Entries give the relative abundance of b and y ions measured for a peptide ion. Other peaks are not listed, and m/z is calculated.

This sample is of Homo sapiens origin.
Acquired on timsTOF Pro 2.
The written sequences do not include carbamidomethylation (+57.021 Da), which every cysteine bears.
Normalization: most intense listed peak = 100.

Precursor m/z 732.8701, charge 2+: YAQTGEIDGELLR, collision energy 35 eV
mz 235.108 abund 20 b(2)+
mz 288.203 abund 16 y(2)+
mz 363.166 abund 33 b(3)+
mz 401.287 abund 17 y(3)+
mz 464.214 abund 31 b(4)+
mz 521.235 abund 13 b(5)+
mz 530.330 abund 13 y(4)+
mz 587.351 abund 37 y(5)+
mz 650.278 abund 12 b(6)+
mz 702.378 abund 100 y(6)+
mz 763.362 abund 15 b(7)+
mz 815.462 abund 56 y(7)+
mz 878.389 abund 18 b(8)+
mz 935.411 abund 7 b(9)+
mz 944.505 abund 22 y(8)+
mz 1001.526 abund 93 y(9)+
mz 1064.453 abund 11 b(10)+
mz 1102.574 abund 47 y(10)+
mz 1230.632 abund 17 y(11)+
mz 1290.621 abund 5 b(12)+
mz 1301.670 abund 5 y(12)+

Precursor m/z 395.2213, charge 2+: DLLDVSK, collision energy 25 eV
mz 234.145 abund 48 y(2)+
mz 333.213 abund 72 y(3)+
mz 448.240 abund 30 y(4)+
mz 561.324 abund 100 y(5)+
mz 674.408 abund 44 y(6)+

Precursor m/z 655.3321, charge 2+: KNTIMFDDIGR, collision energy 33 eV
mz 345.224 abund 54 y(3)+
mz 460.251 abund 56 y(4)+
mz 575.278 abund 65 y(5)+
mz 722.347 abund 12 y(6)+
mz 853.387 abund 73 y(7)+
mz 965.440 abund 15 b(8)+
mz 966.471 abund 33 y(8)+
mz 1067.519 abund 100 y(9)+
mz 1181.562 abund 12 y(10)+